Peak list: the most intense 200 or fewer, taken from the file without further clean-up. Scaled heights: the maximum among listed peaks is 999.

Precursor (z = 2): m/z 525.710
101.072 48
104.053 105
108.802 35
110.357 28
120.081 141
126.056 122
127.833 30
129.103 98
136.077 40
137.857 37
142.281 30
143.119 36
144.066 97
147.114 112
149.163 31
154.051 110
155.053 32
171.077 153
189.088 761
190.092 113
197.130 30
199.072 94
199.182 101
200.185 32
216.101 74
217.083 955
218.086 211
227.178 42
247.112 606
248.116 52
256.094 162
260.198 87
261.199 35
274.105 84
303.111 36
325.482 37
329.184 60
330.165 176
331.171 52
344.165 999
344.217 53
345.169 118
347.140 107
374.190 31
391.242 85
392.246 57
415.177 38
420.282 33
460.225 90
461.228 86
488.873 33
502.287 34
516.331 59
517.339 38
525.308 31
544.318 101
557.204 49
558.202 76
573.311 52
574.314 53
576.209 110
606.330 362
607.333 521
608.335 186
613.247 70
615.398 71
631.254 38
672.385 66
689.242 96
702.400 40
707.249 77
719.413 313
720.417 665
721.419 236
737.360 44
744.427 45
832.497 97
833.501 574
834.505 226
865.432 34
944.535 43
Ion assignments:
- 344.165: y3
- 217.083: b2
- 189.088: a2
- 247.112: y2
- 218.086: b2 13C
- 256.094: b3-H2O
- 345.169: y3 13C
- 190.092: a2 13C
- 576.209: b7
- 347.140: internal-TGMG
- 104.053: imm. M
- 689.242: b8-H2O
- 199.072: b2-H2O
- 274.105: b3
- 707.249: b8
- 558.202: b7-H2O
- 248.116: y2 13C
- 303.111: internal-GMGG
Match: DTGMGGGMPPM (prob. 99%)
Matched intensity: 42%
Cleavages seen: 5 of 10
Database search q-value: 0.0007

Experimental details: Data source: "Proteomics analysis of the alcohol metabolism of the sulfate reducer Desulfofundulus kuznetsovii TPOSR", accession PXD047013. The sample under study is from Desulfofundulus sp. TPOSR. Conditions of this sample: strain: TPOSR (DSM 110707); genome: GCF_011393055.1; material: cells; treatment: lactate (20 mM) as electron donor; time: mid-exponential phase. Proteolytic enzyme: trypsin. How were the spectra acquired? On Orbitrap Exploris 480, using HCD.